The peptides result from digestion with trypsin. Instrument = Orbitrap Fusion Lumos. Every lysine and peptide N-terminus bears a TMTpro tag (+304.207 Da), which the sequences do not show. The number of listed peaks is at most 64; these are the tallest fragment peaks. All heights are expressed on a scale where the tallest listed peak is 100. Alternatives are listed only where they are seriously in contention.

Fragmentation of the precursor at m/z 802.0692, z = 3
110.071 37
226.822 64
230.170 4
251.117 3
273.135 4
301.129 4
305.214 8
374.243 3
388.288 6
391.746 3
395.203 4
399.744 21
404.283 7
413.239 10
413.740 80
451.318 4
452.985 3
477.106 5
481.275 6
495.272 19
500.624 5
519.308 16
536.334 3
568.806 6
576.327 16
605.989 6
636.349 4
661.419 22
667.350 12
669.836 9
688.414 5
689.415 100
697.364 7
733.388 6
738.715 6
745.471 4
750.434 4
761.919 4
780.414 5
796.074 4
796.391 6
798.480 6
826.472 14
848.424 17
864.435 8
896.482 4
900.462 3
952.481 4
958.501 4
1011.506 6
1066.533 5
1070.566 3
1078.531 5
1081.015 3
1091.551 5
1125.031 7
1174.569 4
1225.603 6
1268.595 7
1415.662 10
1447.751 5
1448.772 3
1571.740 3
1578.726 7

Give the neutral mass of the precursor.
The value is 2403.186 Da, the product of (m/z − 1.00728) and 3.

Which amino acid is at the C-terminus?
Aspartate, symbol D.

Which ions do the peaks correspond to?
[(952.481, "y6"), (1066.533, "y7 +N"), (1268.595, "y9 +SD"), (1415.662, "y10 +F"), (1578.726, "y11 +Y"), (404.283, "b1 +V"), (519.308, "b2 +D"), (576.327, "b3 +G"), (689.415, "b4 +L"), (826.472, "b5 +H"), (413.740, "b5^2+"), (495.272, "b6^2+ +Y"), (568.806, "b7^2+ +F"), (669.836, "b9^2+ +SD"), (661.419, "a4"), (798.480, "a5"), (796.391, "prec-17^3+"), (273.135, "internal HY-28"), (301.129, "internal HY"), (110.071, "H immonium"), (305.214, "tag ion")]

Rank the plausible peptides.
  VDGLHYFSDNKDVDGD - secure, 99%

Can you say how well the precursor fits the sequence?
m/z calculated: 802.0686. Resulting error: +0.8 ppm.

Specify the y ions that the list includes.
y6, y7, y9, y10 and y11.

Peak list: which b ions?
b1, b2, b3, b4, b5, b6, b7 and b9.